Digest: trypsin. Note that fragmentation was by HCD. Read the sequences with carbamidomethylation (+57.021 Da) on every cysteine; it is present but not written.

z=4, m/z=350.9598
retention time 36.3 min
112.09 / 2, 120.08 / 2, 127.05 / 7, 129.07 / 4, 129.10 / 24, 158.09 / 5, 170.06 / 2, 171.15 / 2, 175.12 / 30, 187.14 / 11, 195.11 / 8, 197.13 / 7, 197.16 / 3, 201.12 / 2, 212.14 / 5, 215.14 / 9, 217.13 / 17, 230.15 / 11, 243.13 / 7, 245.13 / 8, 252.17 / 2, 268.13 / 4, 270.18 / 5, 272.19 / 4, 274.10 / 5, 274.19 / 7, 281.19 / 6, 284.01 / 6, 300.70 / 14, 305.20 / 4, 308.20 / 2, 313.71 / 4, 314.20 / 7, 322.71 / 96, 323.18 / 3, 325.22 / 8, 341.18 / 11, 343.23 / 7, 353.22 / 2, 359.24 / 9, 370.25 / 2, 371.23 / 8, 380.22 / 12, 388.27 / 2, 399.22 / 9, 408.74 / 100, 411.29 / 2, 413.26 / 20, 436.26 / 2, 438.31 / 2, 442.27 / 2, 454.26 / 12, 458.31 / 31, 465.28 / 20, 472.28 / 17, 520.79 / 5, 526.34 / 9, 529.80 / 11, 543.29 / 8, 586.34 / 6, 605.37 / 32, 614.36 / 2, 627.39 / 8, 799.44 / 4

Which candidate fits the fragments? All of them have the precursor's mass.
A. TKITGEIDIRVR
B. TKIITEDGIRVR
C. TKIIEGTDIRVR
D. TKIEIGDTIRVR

Answer: D

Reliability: confident, 99%
Annotation: y1 (175.12); y2 (274.19); y4++ (272.19); y5++ (322.71); y6++ (380.22); y7++ (408.74); y8++ (465.28); y9++ (529.80); y10++ (586.34); b2 (230.15); b3 (343.23); b4 (472.28); y1-NH3 (158.09); y3-NH3 (413.26); y4-NH3 (526.34); y5-NH3 (627.39); y5-H2O++ (313.71); y5-NH3++ (314.20); y7-NH3 (799.44); y9-H2O++ (520.79); b2-H2O (212.14); b3-H2O (325.22); b4-H2O (454.26); int. TI-CO (187.14); int. TI-H2O (197.13); int. TI (215.14); int. IE (243.13); int. GDT (274.10); int. KIE-H2O (353.22); int. KIE (371.23); Imm-R-NH3 (112.09)